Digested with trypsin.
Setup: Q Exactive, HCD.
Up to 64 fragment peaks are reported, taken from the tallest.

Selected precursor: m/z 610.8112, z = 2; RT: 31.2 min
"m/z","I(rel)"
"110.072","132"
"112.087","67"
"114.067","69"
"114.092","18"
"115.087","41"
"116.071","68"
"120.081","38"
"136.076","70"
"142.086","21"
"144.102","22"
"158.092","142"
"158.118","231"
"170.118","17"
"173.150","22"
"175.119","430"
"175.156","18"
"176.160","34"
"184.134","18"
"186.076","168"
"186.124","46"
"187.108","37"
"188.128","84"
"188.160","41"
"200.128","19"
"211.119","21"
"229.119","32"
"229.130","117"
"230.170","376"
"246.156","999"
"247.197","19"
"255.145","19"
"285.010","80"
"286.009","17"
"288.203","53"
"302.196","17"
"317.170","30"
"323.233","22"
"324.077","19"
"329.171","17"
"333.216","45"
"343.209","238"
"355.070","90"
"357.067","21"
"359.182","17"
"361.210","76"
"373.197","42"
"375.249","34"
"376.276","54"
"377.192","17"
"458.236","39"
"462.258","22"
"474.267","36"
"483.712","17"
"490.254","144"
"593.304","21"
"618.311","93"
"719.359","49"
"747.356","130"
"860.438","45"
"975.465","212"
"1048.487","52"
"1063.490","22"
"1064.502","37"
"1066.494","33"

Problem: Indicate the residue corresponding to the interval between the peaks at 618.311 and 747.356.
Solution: A difference of 129.045 is observed; it matches glutamate (E), residue mass 129.043.

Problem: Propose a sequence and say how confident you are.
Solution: [+229.1629]-MEQELDAR (0.99)

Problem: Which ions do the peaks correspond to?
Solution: imm. R-NH3 at 112.09, y1-NH3 at 158.09, y1 at 175.12, int LD at 229.12, y2-NH3 at 229.13, tag ion at 230.17, y2 at 246.16, a1 at 333.22, b1 at 361.21, a2 at 462.26, y4 at 474.27, b2 at 490.25, b3 at 618.31, a4 at 719.36, b4 at 747.36, b5 at 860.44, b6 at 975.47

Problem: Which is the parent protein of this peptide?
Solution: Golgin subfamily A member 1 (Golga1, Q9CW79), residues 198 to 205.

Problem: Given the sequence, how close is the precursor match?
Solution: A theoretical m/z of 610.8108 puts the error at +0.7 ppm.

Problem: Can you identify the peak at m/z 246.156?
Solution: Ion: y2. m/z: 246.156. Corresponds to the last 2 residues (AR), charge 1+.